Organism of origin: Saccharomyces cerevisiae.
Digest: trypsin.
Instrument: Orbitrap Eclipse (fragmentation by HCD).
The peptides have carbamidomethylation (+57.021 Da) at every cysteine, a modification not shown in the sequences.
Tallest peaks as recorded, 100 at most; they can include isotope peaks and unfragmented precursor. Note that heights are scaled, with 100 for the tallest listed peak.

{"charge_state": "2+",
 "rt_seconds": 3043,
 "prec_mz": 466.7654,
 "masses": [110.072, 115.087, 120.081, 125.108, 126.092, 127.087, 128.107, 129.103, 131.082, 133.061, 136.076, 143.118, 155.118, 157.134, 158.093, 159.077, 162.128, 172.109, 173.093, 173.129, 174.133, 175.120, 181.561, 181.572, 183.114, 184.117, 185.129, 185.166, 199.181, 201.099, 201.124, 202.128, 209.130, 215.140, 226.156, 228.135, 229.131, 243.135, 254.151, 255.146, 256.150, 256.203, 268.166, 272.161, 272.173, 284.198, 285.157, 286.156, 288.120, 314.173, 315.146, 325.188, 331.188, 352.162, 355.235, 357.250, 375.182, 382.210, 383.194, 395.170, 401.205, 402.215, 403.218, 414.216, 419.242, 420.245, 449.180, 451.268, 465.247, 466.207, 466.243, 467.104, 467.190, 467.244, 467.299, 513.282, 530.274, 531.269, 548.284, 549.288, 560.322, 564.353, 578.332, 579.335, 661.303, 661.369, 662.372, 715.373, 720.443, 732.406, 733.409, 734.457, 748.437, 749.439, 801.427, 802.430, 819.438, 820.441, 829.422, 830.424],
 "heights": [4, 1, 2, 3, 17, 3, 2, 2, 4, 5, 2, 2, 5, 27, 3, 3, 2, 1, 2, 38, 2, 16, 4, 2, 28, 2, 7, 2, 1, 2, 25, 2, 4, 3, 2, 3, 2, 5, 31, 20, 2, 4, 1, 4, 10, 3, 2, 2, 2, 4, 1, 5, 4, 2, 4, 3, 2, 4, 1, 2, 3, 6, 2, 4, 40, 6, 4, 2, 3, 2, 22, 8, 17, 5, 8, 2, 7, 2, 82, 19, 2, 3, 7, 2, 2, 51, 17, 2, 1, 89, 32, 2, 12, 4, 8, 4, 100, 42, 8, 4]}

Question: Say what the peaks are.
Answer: {"175.120": "y1+", "272.173": "y2+", "419.242": "y3+", "548.284": "y4+", "331.188": "y5++", "732.406": "y6+", "819.438": "y7+", "201.124": "b2+", "272.161": "b3+", "158.093": "y1-NH3+", "255.146": "y2-NH3+", "402.215": "y3-NH3+", "530.274": "y4-H2O+", "715.373": "y6-NH3+", "801.427": "y7-H2O+", "183.114": "b2-H2O+", "254.151": "b3-H2O+", "173.129": "a2+", "131.082": "SA-CO internal", "157.134": "AI-CO internal", "159.077": "SA internal", "185.129": "AI internal", "215.140": "IE-CO internal", "243.135": "IE internal", "314.173": "AIE internal", "401.205": "SAIE internal", "120.081": "imm F", "174.133": "a2+ isotope", "184.117": "b2-H2O+ isotope", "202.128": "b2+ isotope", "256.150": "y2-NH3+ isotope", "403.218": "y3-NH3+ isotope", "420.245": "y3+ isotope", "549.288": "y4+ isotope", "733.409": "y6+ isotope", "802.430": "y7-H2O+ isotope", "820.441": "y7+ isotope"}

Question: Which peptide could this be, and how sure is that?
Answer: LSAIEFPR
Posterior probability: 99%

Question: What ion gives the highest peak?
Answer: m/z 819.438 is identified as y7+, representing the last 7 residues (SAIEFPR), charge 1+.

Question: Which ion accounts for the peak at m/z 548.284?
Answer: The peak at m/z 548.284 is assigned to y4+, which represents the last 4 residues (EFPR), charge 1+.